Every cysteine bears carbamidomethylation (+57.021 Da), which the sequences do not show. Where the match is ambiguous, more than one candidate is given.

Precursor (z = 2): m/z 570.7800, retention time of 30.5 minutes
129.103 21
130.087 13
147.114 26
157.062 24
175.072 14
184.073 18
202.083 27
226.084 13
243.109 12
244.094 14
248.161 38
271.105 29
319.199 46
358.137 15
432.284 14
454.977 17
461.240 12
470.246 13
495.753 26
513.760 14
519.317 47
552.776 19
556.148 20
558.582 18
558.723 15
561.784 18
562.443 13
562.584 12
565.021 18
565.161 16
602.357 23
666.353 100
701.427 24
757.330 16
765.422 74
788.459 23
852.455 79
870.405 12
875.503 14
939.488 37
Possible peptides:
1. GGSSSVM(+15.99)SLATK 90%
Mods: oxidation on M7
Molecular formula: C45H81N13O19S
Precursor error: -3.3 ppm
Protein match: HAUS augmin-like complex subunit 7 (HAUS7, Q99871)
Taxon: Homo sapiens
Neutral mass: 1139.545 Da
Stretches of unproven order: none
Peaks accounted for:
- y6, 666.353
- y8, 852.455
- y7, 765.422
- y5, 519.317
- y3, 319.199
- y2, 248.161
- y9, 939.488
- b4-H2O, 271.105
- b3, 202.083
- y1, 147.114
- int(SS-H2O), 157.062
- y7-CH4SO, 701.427
- y8-CH4SO, 788.459
- y6-CH4SO, 602.357
- y1-H2O, 129.103
- b3-H2O, 184.073
- parent-H2O^2, 561.784
- b5-H2O, 358.137
- y4, 432.284
- y10^2, 513.760
- int(SS), 175.072
- y1-NH3, 130.087
- y9^2, 470.246
- y9-H2O^2, 461.240

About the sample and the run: Sample: Homo sapiens. Ion dissociation was performed by HCD.